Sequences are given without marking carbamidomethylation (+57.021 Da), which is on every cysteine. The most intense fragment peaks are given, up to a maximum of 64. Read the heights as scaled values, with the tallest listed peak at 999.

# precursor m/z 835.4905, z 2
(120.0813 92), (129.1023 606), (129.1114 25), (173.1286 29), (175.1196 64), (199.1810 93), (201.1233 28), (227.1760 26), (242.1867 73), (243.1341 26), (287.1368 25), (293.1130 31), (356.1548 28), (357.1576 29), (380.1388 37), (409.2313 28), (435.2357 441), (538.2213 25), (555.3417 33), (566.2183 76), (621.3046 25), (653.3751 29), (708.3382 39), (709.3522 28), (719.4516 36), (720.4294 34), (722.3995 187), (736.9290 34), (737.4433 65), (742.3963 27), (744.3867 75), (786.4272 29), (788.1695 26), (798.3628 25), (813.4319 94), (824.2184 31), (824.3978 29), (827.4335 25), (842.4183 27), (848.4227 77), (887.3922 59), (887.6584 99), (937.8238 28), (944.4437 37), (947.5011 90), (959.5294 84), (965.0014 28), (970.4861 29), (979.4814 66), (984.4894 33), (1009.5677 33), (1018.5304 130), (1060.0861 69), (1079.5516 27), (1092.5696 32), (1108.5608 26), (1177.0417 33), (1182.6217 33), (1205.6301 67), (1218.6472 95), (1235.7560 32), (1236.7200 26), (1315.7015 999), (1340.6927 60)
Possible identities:
  LLKPSLAVNLADPYR - 0.90
Modified residues: none
Formula: C77H128N20O21
Precursor mass error: +6.1 ppm
Source protein: Transcription factor JunB (JUNB, P17275)
Species: Homo sapiens
Residues whose order the peaks leave open: S5-L6, N9-L10, A11-D12, P13-Y14
Annotated peaks: 1315.7015 y12+, 435.2357 y3+, 722.3995 y13++, 1018.5304 y9+, 1218.6472 y11+, 199.1810 a2+, 947.5011 y8+, 848.4227 y7+, 242.1867 internal LK, 175.1196 y1+, 1235.7560 b12+, 173.1286 internal SL-CO, 201.1233 internal SL, 227.1760 b2+, 621.3046 y5+

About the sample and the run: Sampled organism(s): Homo sapiens. Sample details: strain: U2OS; treatment: untreated; time: 0 h; extract: His10-SUMO-2 conjugate purification (denaturing). The enzyme used for digestion was trypsin. Fragment ions were generated by HCD.